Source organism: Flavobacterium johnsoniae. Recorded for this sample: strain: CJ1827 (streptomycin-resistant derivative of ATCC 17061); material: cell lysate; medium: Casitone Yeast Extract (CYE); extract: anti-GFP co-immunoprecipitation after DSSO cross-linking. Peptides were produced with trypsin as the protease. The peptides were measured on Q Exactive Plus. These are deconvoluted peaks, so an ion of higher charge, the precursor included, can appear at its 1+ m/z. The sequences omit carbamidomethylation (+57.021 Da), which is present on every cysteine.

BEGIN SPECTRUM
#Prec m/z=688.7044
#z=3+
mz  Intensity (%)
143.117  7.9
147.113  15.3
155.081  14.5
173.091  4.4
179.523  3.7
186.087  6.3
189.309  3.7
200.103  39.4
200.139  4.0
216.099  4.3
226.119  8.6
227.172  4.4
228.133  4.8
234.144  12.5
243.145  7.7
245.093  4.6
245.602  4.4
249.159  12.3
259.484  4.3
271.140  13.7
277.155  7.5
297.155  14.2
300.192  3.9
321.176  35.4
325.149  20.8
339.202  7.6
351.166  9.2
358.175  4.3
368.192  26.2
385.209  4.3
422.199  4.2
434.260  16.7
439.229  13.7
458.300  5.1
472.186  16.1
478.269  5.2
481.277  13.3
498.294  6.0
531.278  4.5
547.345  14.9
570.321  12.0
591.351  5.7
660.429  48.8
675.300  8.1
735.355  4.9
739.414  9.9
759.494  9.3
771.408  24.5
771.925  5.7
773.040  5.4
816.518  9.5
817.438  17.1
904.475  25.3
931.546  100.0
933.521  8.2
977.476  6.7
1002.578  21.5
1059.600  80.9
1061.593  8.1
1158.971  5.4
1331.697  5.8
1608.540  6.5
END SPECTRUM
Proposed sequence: GAAASVLYGSQGAN[Deamidated]GVILLSSK, high, 99%
Modified residues: deamidation on N14 | Theoretical neutral mass: 2063.0899 Da | Error: +0.7 ppm | Intensity explained: 59% | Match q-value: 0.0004 | Residues the ladder does not order: G1-A3, V6-L7, Y8-Q11
Peak labels:
- 147.113: y1+
- 186.087: QG internal
- 200.103: b3+
- 216.099: SQ internal
- 234.144: y2+
- 243.145: a4+
- 249.159: LY-CO internal
- 271.140: b4+
- 277.155: LY internal
- 300.192: SVL internal
- 321.176: y3+
- 358.175: b5+
- 385.209: N[Deamidated]GVI internal
- 434.260: y4+
- 439.229: b6-H2O+
- 547.345: y5+
- 570.321: b7+
- 660.429: y6+
- 759.494: y7+
- 816.518: y8+
- 931.546: y9+
- 1002.578: y10+
- 1059.600: y11+